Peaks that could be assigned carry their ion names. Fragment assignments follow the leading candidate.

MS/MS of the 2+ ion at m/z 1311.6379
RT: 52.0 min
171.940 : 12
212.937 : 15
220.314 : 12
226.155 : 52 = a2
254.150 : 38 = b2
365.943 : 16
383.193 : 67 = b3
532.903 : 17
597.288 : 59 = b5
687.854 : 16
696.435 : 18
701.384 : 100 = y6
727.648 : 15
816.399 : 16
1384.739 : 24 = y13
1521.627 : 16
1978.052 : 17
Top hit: [Delta:H(2)C(2)]-NIEVDYWYEGPISLTDPELNTK (0.40)

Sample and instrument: Material from Flavobacterium johnsoniae UW101 was analysed. Sample conditions: strain: UW101; extract: SDS-PAGE gel bands, trypsin digest. The digesting enzyme was trypsin. Instrument | Orbitrap Fusion Lumos.